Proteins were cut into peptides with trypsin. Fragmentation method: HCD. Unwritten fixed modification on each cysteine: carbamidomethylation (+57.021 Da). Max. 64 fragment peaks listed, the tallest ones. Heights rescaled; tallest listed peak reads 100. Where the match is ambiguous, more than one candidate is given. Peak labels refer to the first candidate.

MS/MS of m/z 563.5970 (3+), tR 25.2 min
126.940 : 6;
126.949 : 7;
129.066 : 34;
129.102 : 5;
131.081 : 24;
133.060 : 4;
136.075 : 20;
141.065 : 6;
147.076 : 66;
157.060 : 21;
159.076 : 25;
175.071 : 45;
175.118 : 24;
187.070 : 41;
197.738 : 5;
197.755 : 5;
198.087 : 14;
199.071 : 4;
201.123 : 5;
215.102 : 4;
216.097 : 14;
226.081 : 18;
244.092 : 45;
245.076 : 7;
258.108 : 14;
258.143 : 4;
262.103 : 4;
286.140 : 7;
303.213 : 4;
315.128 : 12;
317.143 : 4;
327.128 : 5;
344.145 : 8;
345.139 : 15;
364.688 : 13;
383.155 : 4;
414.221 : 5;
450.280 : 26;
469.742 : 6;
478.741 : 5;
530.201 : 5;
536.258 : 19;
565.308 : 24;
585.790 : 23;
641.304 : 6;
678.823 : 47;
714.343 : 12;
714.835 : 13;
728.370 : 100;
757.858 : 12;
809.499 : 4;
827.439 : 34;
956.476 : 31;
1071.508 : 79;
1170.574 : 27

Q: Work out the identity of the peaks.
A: 175.118 -> y(1) +R; 303.213 -> y(2) +K; 450.280 -> y(3) +F; 565.308 -> y(4) +D; 728.370 -> y(5) +Y; 364.688 -> y(5)^2+; 827.439 -> y(6) +V; 414.221 -> y(6)^2+; 956.476 -> y(7) +E; 478.741 -> y(7)^2+; 1071.508 -> y(8) +D; 536.258 -> y(8)^2+; 1170.574 -> y(9) +V; 585.790 -> y(9)^2+; 678.823 -> y(11)^2+ +GE; 714.343 -> y(12)^2+ +A; 757.858 -> y(13)^2+ +S; 175.071 -> b(2) +SS; 262.103 -> b(3) +S; 469.742 -> y(7)-H2O^2+; 641.304 -> y(10)-H2O^2+; 157.060 -> b(2)-H2O; 244.092 -> b(3)-H2O; 315.128 -> b(4)-H2O; 147.076 -> a(2); 129.066 -> internal-AG; 131.081 -> internal-SA-CO; 141.065 -> internal-SA-H2O; 159.076 -> internal-SA; 187.070 -> internal-GE; 198.087 -> internal-SAG-H2O; 215.102 -> internal-VD; 216.097 -> internal-SAG; 245.076 -> internal-DE; 258.108 -> internal-AGE; 286.140 -> internal-GEV; 344.145 -> internal-EVD; 345.139 -> internal-SAGE; 136.075 -> immonium Y

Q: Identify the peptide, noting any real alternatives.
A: SSSAGEVDEVYDFKR
Confidence: 99%

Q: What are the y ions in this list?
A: y1, y2, y3, y4, y5, y6, y7, y8, y9, y11, y12 and y13.